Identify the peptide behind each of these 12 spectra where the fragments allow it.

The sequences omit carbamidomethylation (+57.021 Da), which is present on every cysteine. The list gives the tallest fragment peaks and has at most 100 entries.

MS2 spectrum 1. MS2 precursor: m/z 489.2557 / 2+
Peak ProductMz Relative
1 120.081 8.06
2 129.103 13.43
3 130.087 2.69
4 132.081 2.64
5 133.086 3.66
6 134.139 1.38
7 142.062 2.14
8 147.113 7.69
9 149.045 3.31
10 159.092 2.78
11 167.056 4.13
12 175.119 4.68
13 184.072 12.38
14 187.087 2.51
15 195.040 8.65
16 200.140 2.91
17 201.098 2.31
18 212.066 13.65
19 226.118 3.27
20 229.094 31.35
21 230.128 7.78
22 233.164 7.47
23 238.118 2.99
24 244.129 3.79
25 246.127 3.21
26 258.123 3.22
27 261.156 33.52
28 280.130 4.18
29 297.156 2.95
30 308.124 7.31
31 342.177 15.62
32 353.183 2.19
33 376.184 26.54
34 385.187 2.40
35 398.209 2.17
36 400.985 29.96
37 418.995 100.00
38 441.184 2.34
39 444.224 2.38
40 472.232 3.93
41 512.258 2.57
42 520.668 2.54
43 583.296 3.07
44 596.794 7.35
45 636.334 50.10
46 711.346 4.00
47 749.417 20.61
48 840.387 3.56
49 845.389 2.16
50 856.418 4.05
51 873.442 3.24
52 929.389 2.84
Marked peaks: 120.081 imm. F; 129.103 y1-H2O; 130.087 y1-NH3; 147.113 y1; 201.098 a2; 212.066 b2-NH3; 229.094 b2; 244.129 y2-NH3; 261.156 y2; 342.177 b3; 376.184 y3; 636.334 y5; 749.417 y6
Top candidate: NNLFIDNK
Posterior probability: 98%
Matched intensity: 46%; Taxon: Trichoplusia ni

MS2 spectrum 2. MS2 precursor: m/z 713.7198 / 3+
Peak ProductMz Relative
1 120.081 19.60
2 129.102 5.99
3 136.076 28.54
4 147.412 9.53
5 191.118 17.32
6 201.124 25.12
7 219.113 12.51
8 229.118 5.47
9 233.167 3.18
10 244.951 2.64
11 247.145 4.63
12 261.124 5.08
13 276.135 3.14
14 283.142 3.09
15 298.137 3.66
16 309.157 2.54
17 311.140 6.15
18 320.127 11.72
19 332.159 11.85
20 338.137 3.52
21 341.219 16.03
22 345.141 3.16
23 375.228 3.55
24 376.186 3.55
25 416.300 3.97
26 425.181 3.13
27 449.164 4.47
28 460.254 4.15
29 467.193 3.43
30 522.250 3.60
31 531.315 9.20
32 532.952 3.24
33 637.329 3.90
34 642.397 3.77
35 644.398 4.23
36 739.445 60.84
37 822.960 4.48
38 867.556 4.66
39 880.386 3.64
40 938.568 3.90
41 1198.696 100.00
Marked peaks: 120.081 imm. F; 136.076 imm. Y; 191.118 a2; 201.124 int(SL); 219.113 b2; 261.124 int(PY); 276.135 int(FQ); 283.142 int(FY-CO); 311.140 int(FY); 332.159 int(PYA); 375.228 y3; 425.181 int(FYN); 460.254 int(PYAK); 642.397 y6; 739.445 y7; 867.556 y8; 938.568 y9; 1198.696 y11
Top candidate: AFYNFQGIPYAKPPLGSLR
Posterior probability: 90%
Matched intensity: 73%; Taxon: Trichoplusia ni

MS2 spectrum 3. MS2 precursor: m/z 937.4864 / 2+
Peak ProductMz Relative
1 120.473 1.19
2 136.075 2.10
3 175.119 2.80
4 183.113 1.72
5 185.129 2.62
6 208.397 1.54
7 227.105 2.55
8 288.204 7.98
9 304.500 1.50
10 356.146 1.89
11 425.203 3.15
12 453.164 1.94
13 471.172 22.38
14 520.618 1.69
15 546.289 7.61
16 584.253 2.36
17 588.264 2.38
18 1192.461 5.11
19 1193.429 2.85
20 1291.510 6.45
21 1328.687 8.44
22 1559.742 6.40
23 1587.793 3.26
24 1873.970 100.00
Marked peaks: 175.119 y1; 185.129 b2; 288.204 y2; 546.289 y4; 1328.687 b12; 1559.742 y13-NH3; 1873.970 prec
Top candidate: ALIPSLEGRFEDEELR
Posterior probability: 90%
Matched intensity: 68%; Taxon: Spodoptera frugiperda

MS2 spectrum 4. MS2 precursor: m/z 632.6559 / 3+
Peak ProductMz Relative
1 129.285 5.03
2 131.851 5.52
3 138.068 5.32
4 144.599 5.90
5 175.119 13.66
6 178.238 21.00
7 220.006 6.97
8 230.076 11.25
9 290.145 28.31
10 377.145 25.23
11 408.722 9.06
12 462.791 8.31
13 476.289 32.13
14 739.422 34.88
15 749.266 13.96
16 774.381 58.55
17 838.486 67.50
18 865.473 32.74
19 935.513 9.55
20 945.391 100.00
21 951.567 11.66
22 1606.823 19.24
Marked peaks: 175.119 y1; 230.076 int(DN); 290.145 y2; 476.289 b8++; 739.422 b6; 749.266 y6; 838.486 b7; 945.391 y8; 951.567 b8; 1606.823 b14
Top candidate: RRPSLEVIPVDNDDDR
Posterior probability: 90%
Matched intensity: 63%; Taxon: Trichoplusia ni

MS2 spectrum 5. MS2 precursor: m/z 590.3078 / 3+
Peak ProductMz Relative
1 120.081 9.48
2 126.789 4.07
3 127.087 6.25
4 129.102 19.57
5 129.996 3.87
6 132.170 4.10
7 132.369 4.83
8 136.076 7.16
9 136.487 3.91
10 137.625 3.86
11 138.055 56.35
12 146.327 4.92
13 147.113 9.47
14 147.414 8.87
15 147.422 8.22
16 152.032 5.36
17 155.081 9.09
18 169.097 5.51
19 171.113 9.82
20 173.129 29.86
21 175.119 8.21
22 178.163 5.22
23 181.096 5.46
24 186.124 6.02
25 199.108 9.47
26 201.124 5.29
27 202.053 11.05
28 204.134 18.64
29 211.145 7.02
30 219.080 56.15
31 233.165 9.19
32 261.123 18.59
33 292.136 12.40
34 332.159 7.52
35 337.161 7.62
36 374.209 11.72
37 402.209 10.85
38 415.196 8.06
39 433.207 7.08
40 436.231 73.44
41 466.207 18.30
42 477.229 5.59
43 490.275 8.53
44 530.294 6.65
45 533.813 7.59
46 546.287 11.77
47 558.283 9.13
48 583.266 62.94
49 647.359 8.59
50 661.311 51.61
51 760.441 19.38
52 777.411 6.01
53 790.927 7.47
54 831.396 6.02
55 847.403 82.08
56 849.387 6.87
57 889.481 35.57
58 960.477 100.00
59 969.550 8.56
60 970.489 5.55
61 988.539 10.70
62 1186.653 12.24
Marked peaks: 129.102 y1-H2O; 147.113 y1; 261.123 y2-NH3; 292.136 b6++; 332.159 y3-NH3; 337.161 b4; 436.231 b5; 583.266 b6; 647.359 y6; 760.441 y7; 889.481 y8; 988.539 y9; 1186.653 y11
Top candidate: HAGAVM(ox)PTVELNALAMK
Posterior probability: 99%
Matched intensity: 30%

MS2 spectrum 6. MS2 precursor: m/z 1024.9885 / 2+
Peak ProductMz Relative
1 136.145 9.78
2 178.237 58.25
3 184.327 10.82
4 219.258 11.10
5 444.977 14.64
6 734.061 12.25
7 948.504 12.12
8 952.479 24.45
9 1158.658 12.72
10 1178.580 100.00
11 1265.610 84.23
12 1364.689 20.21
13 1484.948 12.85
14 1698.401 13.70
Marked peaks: 952.479 y8; 1178.580 y10; 1265.610 y11; 1364.689 y12
Top candidate: GPCEQLVSPEPEVSVHER
Posterior probability: 60%

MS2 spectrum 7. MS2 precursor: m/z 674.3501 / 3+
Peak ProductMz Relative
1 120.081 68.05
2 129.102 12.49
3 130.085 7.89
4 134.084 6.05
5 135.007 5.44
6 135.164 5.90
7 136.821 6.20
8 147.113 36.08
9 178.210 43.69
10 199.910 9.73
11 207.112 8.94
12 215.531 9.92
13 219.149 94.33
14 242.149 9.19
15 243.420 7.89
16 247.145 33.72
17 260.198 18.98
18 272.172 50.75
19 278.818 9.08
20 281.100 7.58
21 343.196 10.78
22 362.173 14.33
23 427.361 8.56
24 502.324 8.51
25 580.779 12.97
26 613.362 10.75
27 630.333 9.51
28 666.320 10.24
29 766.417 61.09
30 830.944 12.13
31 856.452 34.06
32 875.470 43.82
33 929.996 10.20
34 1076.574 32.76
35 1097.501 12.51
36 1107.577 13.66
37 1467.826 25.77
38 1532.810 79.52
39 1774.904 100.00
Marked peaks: 120.081 imm. F; 129.102 y1-H2O; 130.085 y1-NH3; 147.113 y1; 219.149 a2; 247.145 b2; 260.198 y2; 362.173 b3; 502.324 y4; 580.779 b10++; 766.417 y13++; 1467.826 y13-CH4SO; 1774.904 y15
Top candidate: VFDQPSRNESM(ox)IVEIIK
Posterior probability: 90%
Matched intensity: 51%; Taxon: Trichoplusia ni

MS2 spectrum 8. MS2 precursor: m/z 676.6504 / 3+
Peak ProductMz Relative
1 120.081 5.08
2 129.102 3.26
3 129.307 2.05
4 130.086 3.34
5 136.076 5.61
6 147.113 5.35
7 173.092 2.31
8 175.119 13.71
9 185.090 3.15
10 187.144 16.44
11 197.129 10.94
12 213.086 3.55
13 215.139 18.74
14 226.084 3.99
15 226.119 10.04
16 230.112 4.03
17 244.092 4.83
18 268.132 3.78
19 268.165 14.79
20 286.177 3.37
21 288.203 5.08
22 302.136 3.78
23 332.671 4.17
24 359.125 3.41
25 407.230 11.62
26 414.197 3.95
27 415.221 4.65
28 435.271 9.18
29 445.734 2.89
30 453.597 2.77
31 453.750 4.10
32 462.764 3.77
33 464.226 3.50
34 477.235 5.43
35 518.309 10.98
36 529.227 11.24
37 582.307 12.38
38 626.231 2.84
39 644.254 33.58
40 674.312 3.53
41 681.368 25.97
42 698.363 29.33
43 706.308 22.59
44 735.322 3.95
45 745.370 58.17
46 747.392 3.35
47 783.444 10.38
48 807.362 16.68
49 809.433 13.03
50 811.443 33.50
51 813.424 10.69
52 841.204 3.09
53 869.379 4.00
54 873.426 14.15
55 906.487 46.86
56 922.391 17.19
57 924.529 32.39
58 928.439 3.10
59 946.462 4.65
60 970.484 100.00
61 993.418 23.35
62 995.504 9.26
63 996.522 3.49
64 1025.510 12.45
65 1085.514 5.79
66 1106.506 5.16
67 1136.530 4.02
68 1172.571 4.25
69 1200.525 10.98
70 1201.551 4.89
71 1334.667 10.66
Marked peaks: 120.081 imm. F; 136.076 imm. Y; 173.092 int(TA); 175.119 y1; 187.144 a2; 197.129 b2-H2O; 213.086 int(DP); 215.139 b2; 226.119 int(PQ); 230.112 int(TQ); 244.092 int(QD); 268.165 b3-H2O; 286.177 b3; 288.203 y2; 302.136 int(TAE); 414.197 int(PSTQ); 415.221 b4; 435.271 y3; 477.235 y7-NH3++; 518.309 y4-CH4SO; 529.227 int(PSTQD); 582.307 y4; 644.254 int(PSTQDD); 681.368 y5-CH4SO; 745.370 y5; 807.362 y13++; 809.433 y6-CH4SO; 873.426 y6; 906.487 y7-CH4SO; 970.484 y7; 1085.514 y8; 1200.525 y9
Top candidate: ITAEPSTQDDPQYM(ox)FLR
Posterior probability: 99%
Matched intensity: 61%

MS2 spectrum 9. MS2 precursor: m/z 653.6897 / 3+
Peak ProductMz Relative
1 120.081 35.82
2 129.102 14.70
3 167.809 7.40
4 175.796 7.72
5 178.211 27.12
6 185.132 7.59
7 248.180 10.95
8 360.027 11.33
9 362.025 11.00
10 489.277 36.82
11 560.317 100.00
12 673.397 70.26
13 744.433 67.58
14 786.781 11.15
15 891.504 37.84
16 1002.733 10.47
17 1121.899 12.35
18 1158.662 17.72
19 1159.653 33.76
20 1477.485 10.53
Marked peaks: 120.081 imm. F; 129.102 a2; 489.277 y4; 560.317 y5; 673.397 y6; 744.433 y7; 891.504 y8; 1158.662 y11
Top candidate: GVSSLDEIPGLFALANVTR
Posterior probability: 90%
Matched intensity: 70%

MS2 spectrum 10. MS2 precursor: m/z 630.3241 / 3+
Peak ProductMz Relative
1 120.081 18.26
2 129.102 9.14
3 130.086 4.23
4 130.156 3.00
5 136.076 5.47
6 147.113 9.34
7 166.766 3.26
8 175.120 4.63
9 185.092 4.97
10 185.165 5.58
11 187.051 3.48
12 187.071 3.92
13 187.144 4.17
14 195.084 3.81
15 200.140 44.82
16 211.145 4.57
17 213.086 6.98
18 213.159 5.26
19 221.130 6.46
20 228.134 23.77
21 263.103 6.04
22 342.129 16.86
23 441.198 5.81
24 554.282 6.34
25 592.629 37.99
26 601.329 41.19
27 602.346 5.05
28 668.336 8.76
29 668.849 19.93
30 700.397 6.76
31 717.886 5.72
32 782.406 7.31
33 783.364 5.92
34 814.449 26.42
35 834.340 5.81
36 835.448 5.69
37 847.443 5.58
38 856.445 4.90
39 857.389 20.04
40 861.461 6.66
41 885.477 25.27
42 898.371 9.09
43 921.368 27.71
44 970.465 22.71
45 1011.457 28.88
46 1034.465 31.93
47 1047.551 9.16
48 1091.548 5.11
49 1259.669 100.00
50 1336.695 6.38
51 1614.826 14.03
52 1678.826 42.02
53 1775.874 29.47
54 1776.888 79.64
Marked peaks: 129.102 y1-H2O; 130.086 y1-NH3; 147.113 y1; 211.145 b2; 554.282 b5; 592.629 y15+++; 668.336 y11++; 717.886 y12++; 782.406 b7; 861.461 y7; 1614.826 y14-CH4SO; 1678.826 y14; 1775.874 y15
Top candidate: IPDEVIDM(ox)VKEETQVK
Posterior probability: 90%
Matched intensity: 22%

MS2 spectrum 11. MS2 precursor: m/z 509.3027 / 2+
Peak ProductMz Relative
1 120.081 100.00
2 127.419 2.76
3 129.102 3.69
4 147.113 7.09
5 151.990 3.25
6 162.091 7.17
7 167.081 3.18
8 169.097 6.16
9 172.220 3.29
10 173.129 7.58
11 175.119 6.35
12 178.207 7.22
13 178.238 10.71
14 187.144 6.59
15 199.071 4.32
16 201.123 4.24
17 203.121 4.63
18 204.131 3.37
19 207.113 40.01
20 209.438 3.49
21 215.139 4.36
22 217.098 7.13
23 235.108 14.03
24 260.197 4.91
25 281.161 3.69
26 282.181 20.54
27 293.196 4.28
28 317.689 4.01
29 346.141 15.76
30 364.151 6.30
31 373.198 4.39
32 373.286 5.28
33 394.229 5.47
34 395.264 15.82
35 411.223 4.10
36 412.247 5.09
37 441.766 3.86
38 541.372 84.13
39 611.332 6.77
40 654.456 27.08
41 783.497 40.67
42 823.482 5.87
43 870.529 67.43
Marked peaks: 120.081 imm. F; 129.102 y1-H2O; 147.113 y1; 169.097 int(PA); 207.113 a2; 217.098 b2-H2O; 235.108 b2; 260.197 y2; 282.181 int(LPA); 346.141 b3-H2O; 364.151 b3; 373.286 y3; 395.264 int(LPAL); 411.223 int(ELPA); 541.372 y5; 654.456 y6; 783.497 y7; 870.529 y8
Top candidate: FSELPALLK
Posterior probability: 99%
Matched intensity: 79%

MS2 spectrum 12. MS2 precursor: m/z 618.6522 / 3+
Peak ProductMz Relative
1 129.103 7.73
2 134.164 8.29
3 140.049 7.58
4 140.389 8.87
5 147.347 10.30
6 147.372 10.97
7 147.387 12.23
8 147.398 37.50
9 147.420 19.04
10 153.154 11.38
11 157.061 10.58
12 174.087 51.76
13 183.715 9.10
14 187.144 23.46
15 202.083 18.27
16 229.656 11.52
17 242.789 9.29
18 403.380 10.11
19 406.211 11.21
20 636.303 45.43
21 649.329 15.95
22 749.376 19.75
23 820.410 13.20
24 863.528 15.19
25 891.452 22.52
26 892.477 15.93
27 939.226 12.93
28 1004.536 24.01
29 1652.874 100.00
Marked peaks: 129.103 y1-H2O; 174.087 a2; 202.083 b2; 406.211 y3; 636.303 y5; 649.329 int(PTLEHA); 749.376 y6; 820.410 y7; 891.452 y8; 1004.536 y9; 1652.874 y15
Top candidate: NSPTLEHALAAITECVK
Posterior probability: 90%
Matched intensity: 57%

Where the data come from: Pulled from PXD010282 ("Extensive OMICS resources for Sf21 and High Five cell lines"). The study covers Spodoptera frugiperda and Trichoplusia ni. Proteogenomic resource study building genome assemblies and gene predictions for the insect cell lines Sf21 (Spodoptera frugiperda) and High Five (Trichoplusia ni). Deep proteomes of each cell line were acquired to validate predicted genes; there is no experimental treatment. The protease used was trypsin. Note that fragments of known charge are reported as if singly charged.